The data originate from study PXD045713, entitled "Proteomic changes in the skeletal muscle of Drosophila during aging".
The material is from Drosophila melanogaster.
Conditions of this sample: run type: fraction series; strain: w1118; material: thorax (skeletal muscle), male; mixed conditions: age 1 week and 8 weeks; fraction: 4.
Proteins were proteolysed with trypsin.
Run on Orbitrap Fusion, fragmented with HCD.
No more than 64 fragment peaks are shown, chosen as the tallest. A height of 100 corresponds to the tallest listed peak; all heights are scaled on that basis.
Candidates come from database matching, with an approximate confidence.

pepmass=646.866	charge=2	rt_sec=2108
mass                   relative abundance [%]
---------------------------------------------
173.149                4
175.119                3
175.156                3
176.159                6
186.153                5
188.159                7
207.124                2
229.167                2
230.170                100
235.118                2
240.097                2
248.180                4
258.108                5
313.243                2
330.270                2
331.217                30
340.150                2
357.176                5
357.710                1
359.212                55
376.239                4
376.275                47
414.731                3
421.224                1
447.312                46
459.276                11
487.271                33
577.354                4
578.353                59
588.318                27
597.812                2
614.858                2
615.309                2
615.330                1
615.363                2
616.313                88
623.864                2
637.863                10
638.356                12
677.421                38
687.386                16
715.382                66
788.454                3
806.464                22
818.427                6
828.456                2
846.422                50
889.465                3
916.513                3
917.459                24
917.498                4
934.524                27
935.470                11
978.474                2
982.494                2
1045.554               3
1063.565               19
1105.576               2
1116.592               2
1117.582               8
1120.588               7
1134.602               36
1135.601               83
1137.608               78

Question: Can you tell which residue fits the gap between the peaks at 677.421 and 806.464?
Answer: Subtraction gives 129.043, which matches the residue mass of glutamate (E) (129.043).

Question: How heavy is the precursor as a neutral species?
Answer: By the relation M = (m/z − 1.00728) × 2, M is 1291.717 Da.

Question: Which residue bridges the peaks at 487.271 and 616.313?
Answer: The difference is 129.042, which corresponds to glutamate (E), residue mass 129.043.

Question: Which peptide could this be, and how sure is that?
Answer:
1. [+229.1629]-EQEVMAK[+229.1629] (confident, 99%)

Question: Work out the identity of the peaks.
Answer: y1 +K[+229.1629] = 376.275, y2 +A = 447.312, y3 +M = 578.353, y4 +V = 677.421, y5 +E = 806.464, y6 +Q = 934.524, b1 +[+229.1629]-E = 359.212, b2 +Q = 487.271, b3 +E = 616.313, b4 +V = 715.382, b5 +M = 846.422, b6 +A = 917.459, y5-H2O = 788.454, y6-H2O = 916.513, y6-NH3 = 917.498, a1 = 331.217, a2 = 459.276, a3 = 588.318, a4 = 687.386, a5 = 818.427, a6 = 889.465, parent-H2O^2 = 637.863, parent-NH3^2 = 638.356, internal QE-H2O = 240.097, internal QE = 258.108, internal QEV = 357.176, whole tag = 230.170

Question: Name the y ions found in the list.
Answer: y1, y2, y3, y4, y5 and y6.